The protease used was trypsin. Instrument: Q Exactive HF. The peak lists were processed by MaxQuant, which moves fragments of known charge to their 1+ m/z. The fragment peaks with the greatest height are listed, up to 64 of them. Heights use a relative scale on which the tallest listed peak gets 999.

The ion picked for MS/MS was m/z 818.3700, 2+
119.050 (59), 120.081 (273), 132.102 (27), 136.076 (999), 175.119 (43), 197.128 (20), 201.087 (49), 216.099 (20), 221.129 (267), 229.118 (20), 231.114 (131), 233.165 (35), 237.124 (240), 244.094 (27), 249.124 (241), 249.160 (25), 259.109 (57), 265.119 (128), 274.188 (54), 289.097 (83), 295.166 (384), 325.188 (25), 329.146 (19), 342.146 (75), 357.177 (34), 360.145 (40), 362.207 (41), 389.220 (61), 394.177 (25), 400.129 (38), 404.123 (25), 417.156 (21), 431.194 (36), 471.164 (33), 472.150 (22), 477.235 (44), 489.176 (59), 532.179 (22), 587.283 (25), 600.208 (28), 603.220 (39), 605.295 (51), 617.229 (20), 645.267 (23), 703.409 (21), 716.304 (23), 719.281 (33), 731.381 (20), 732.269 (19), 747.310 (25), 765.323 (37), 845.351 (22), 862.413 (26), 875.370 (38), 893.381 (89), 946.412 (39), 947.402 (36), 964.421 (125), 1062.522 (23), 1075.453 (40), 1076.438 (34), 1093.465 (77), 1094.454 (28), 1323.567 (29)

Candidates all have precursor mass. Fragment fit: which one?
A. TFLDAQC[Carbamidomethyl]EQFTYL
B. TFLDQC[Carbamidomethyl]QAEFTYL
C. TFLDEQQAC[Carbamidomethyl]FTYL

Option B: TFLDQC[Carbamidomethyl]QAEFTYL. Counting the matched b and y ions gives 6 for A, 10 for B and 6 for C.

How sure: 0.99
Fragment annotation: 132.10: y1; 295.17: y2; 249.12: b2; 362.21: b3; 477.24: b4; 605.30: b5; 765.32: b6; 893.38: b7; 964.42: b8; 1093.47: b9; 231.11: b2-H2O; 587.28: b5-H2O; 747.31: b6-H2O; 875.37: b7-H2O; 946.41: b8-H2O; 947.40: b8-NH3; 1075.45: b9-H2O; 1076.44: b9-NH3; 1323.57: b11-H2O; 221.13: a2; 201.09: int. AE; 216.10: int. DQ-CO; 229.12: int. LD; 237.12: int. TY-CO; 244.09: int. DQ; 265.12: int. TY; 289.10: int. QC[Carbamidomethyl]; 329.15: int. QAE; 357.18: int. LDQ; 404.12: int. DQC[Carbamidomethyl]; 417.16: int. QC[Carbamidomethyl]Q; 489.18: int. C[Carbamidomethyl]QAE; 532.18: int. DQC[Carbamidomethyl]Q; 120.08: Imm-F; 136.08: Imm-Y